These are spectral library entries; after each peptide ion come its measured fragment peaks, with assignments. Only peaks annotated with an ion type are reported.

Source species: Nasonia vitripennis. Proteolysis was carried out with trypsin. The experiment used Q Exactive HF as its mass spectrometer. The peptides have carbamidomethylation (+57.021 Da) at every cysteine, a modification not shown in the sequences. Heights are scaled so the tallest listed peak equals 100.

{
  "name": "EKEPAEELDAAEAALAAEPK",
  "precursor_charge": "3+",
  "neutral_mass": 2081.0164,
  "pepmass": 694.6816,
  "ms2": {"147.1126": [26, "y1"],"240.1334": [22, "b2-H2O"],"244.1653": [100, "y2"],"272.1237": [18, "internal-AAE"],"298.1393": [18, "internal-EPA"],"355.1987": [30, "y3-H2O"],"369.1771": [22, "b3-H2O"],"373.2072": [17, "y3"],"387.1863": [13, "b3"],"444.2455": [34, "y4"],"515.2822": [75, "y5"],"628.3688": [57, "y6"],"655.2925": [20, "internal-PAEELD"],"666.3088": [20, "b6-H2O"],"684.3202": [24, "b6"],"692.3155": [12, "b13++"],"699.4033": [73, "y7"],"770.4399": [74, "y8"],"795.3538": [21, "b7-H2O"],"813.3643": [20, "b7"],"899.4816": [54, "y9"],"970.5228": [29, "y10"],"1041.5077": [31, "p++"],"1094.4955": [14, "b10-H2O"],"1112.5094": [13, "b10"],"1183.5452": [14, "b11"]}
}
Estimated probability: 0.99

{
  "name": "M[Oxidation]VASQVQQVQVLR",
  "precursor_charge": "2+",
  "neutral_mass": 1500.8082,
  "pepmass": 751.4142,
  "ms2": {"175.1186": [37, "y1"],"183.1122": [13, "b2-CH4SO"],"200.1383": [8, "internal-QV-CO"],"216.0969": [8, "internal-SQ"],"219.1155": [100, "a2"],"228.1336": [14, "internal-QV"],"247.1106": [71, "b2"],"254.1486": [17, "b3-CH4SO"],"287.1333": [7, "internal-ASQ"],"288.2025": [22, "y2"],"300.1349": [8, "b3-H2O"],"318.1470": [71, "b3"],"341.1811": [10, "b4-CH4SO"],"387.2693": [17, "y3"],"405.1784": [9, "b4"],"515.3269": [30, "y4"],"533.2354": [10, "b5"],"614.3979": [20, "y5"],"632.3088": [7, "b6"],"870.5142": [80, "y7"],"969.5833": [56, "y8"],"1097.6399": [28, "y9"],"1167.6544": [9, "y10-NH3"],"1184.6753": [71, "y10"],"1255.7083": [69, "y11"]}
}
Estimated probability: 0.99